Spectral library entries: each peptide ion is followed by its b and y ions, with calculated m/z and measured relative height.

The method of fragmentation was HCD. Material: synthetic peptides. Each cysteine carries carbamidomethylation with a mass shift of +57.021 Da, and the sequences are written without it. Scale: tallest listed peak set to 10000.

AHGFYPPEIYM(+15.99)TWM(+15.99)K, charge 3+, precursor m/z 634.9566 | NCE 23
576.257, 10000 = b5; 899.405, 7256 = b8; 891.374, 6885 = y6; 337.158, 5132 = b6 2+; 664.307, 3330 = y10 2+; 728.311, 3186 = y5
446.191, 2954 = y6 2+; 1004.458, 2646 = y7; 450.206, 2642 = b8 2+; 581.275, 2522 = y4; 1012.489, 2401 = b9; 673.309, 2131 = b6
502.733, 2062 = y7 2+; 385.685, 1467 = b7 2+; 506.748, 1459 = b9 2+; 147.113, 1229 = y1; 1230.553, 1163 = y9; 1133.501, 1022 = y8
294.148, 969 = y2; 209.103, 964 = b2; 480.228, 952 = y3; 588.280, 932 = b10 2+; 615.780, 759 = y9 2+; 413.193, 736 = b4
661.797, 572 = b11 2+; 712.321, 387 = b12 2+; 878.879, 380 = b14 2+; 1175.552, 242 = b10; 364.659, 205 = y5 2+; 266.125, 170 = b3
805.361, 135 = b13 2+; 745.838, 108 = y11 2+; 288.632, 105 = b5 2+; 847.883, 105 = y13 2+; 770.362, 86 = b7; 1322.587, 62 = b11
1423.635, 52 = b12

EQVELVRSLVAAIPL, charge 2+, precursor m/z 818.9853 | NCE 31
229.155, 10000 = y2; 1408.816, 2952 = b13; 1295.732, 1581 = b12; 577.332, 787 = b10 2+; 612.851, 768 = b11 2+; 527.798, 512 = b9 2+
258.108, 382 = b2; 342.239, 338 = y3; 1054.589, 273 = b9; 1224.695, 246 = b11; 1153.658, 237 = b10; 648.370, 185 = b12 2+
357.177, 130 = b3; 471.256, 116 = b8 2+; 854.473, 90 = b7; 941.505, 67 = b8; 486.219, 65 = b4; 1280.794, 55 = y12
698.372, 47 = b6; 132.102, 43 = y1; 1379.862, 36 = y13; 427.740, 12 = b7 2+

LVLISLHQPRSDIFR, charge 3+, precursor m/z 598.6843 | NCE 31
791.447, 10000 = y13 2+; 678.363, 8628 = y11 2+; 734.905, 5586 = y12 2+; 213.160, 3140 = b2; 326.244, 1542 = b3; 578.305, 1383 = y9 2+
175.119, 1179 = y1; 840.981, 989 = y14 2+; 634.847, 890 = y10 2+; 435.271, 631 = y3; 509.775, 443 = y8 2+; 445.746, 406 = y7 2+
890.484, 187 = y7

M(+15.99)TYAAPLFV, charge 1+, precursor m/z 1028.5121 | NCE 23
475.292, 10000 = y4; 554.228, 4724 = b5; 911.433, 2854 = b8; 546.329, 2208 = y5; 483.191, 1571 = b4; 764.365, 1499 = b7
249.090, 427 = b2

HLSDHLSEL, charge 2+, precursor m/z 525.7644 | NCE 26
460.217, 10000 = b8 2+; 395.696, 5381 = b7 2+; 590.268, 3618 = b5; 703.352, 2876 = b6; 352.180, 2871 = b6 2+; 251.150, 2793 = b2
800.378, 2207 = y7; 295.638, 2014 = b5 2+; 453.209, 1266 = b4; 913.463, 1263 = y8; 348.177, 1156 = y3; 790.384, 1089 = b7
338.182, 662 = b3; 261.145, 645 = y2; 919.427, 417 = b8; 461.261, 404 = y4; 132.102, 352 = y1; 598.320, 303 = y5
713.346, 106 = y6

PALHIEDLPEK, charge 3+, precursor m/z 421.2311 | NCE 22
582.817, 10000 = y10 2+; 419.240, 8496 = b4; 388.701, 6641 = b7 2+; 331.187, 5020 = b6 2+; 373.208, 4729 = y3; 730.362, 4609 = y6
147.113, 4343 = y1; 422.227, 4302 = y7 2+; 547.298, 3784 = y9 2+; 601.319, 3706 = y5; 445.243, 3440 = b8 2+; 889.478, 3325 = b8
490.756, 3235 = y8 2+; 486.292, 2896 = y4; 266.666, 2374 = b5 2+; 210.124, 1954 = b4 2+; 493.769, 1479 = b9 2+; 776.394, 1395 = b7
843.446, 1254 = y7; 169.097, 1166 = b2; 558.290, 919 = b10 2+; 532.324, 614 = b5; 276.155, 515 = y2; 282.181, 353 = b3
187.108, 281 = y3 2+; 661.367, 148 = b6; 980.505, 128 = y8; 365.685, 105 = y6 2+; 243.650, 99 = y4 2+

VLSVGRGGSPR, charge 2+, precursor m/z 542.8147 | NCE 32
213.160, 10000 = b2; 473.247, 7065 = y5; 175.119, 6621 = y1; 813.458, 5254 = b9; 300.192, 4536 = b3; 436.738, 4517 = y9 2+
272.172, 2935 = y2; 493.281, 2888 = y10 2+; 393.222, 2583 = y8 2+; 612.383, 1935 = b6; 872.470, 1711 = y9; 910.510, 1517 = b10
343.688, 1037 = y7 2+; 686.369, 1018 = y7; 726.426, 1015 = b8; 416.225, 930 = y4; 359.204, 660 = y3; 315.178, 396 = y6 2+
985.554, 258 = y10